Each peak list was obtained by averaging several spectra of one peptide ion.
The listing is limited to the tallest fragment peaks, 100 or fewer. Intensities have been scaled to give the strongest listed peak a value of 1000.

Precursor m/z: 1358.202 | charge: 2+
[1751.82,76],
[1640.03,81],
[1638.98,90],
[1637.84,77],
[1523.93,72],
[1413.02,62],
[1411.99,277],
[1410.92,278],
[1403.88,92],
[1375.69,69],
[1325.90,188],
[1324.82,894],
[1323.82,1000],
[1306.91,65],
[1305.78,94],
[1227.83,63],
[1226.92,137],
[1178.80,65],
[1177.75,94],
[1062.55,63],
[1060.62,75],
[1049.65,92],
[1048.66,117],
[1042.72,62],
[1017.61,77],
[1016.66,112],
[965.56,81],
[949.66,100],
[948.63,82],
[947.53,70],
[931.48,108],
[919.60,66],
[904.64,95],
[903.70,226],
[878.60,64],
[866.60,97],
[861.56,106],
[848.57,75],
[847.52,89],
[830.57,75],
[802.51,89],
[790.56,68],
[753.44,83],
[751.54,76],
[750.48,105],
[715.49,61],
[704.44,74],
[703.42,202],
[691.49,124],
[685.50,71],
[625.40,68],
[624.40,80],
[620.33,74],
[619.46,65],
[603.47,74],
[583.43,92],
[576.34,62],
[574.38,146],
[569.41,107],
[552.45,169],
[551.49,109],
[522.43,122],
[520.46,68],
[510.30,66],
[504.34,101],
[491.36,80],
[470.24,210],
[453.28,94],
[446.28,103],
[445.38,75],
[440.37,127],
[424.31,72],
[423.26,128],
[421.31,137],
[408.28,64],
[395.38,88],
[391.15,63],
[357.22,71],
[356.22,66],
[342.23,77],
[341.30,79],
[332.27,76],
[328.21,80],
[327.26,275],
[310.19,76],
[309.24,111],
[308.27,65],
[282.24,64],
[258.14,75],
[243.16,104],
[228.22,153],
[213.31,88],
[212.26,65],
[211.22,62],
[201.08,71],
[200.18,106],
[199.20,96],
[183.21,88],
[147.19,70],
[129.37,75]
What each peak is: 147.19 is y1 | 200.18 is a2 | 211.22 is b2-17 | 228.22 is b2 | 258.14 is y2-18 | 309.24 is b3-18 | 327.26 is b3 | 357.22 is y3-18 | 423.26 is b4-17 | 440.37 is b4 | 446.28 is y4 | 551.49 is b5-18 | 552.45 is b5-17 | 569.41 is b5 | 574.38 is y5 | 685.50 is y6-18 | 703.42 is y6 | 715.49 is b6-17 | 802.51 is y7 | 830.57 is b7-17 | 847.52 is b7 | 903.70 is y8 | 904.64 is y8 13C | 931.48 is b8-17 | 948.63 is b8 | 1016.66 is y9 | 1017.61 is y9 13C | 1060.62 is b9-17 | 1226.92 is y11 | 1227.83 is y11 13C | 1305.78 is b11 or y12-18 | 1323.82 is y12 | 1324.82 is y12 13C | 1375.69 is b12-17 | 1410.92 is y13 | 1411.99 is y13 13C | 1523.93 is y14 | 1638.98 is y15 | 1640.03 is y15 13C
Match: QVVIEYDTEDLSPPIITVEQAVEK (prob. 99%)
Formula: C121H195N27O43; Bond coverage: 18 of 23; Residues whose order the peaks leave open: Q1-V2, Y6-D7, P14-I15, A21-E23

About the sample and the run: Species: Zea mays. Fragmentation: HCD. Fragment masses are of low resolution, good to about 0.5 m/z.